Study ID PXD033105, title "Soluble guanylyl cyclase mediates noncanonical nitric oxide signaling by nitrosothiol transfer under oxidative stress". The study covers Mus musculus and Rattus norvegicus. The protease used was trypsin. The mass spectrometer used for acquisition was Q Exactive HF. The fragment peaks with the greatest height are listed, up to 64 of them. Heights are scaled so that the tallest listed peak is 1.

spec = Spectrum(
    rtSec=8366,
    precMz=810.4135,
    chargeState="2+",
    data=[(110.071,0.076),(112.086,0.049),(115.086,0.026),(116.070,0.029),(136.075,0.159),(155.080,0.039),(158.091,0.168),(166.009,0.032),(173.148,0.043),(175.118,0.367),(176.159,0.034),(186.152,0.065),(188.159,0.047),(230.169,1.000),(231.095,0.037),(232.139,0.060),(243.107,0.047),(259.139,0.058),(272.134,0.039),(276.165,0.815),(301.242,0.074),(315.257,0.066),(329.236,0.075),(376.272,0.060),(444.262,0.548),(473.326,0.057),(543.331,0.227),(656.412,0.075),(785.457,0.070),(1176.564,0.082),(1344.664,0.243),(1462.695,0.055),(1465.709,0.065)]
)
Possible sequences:
- [TMT6plex]-VDVLENQAMDTR: secure
PTMs: a TMT 6/10/11-plex tag on the N-terminus
Chemical formula: C64[13C]4H115N18[15N]O24S
Monoisotopic mass: 1618.8188 Da
Precursor mass error: -3.9 ppm
Intensity explained: 80%
Bond coverage: 7 of 11
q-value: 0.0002
Measured neutral mass: 1618.812 Da
Residues the ladder does not order: N6-D10
Interpreted peaks: 112.086: imm. R-NH3, 158.091: y1-NH3, 175.118: y1, 230.169: whole tag, 243.107: int NQ, 259.139: y2-NH3, 276.165: y2, 301.242: a1, 329.236: b1, 444.262: b2, 543.331: b3, 656.412: b4, 785.457: b5, 1176.564: y10, 1344.664: b10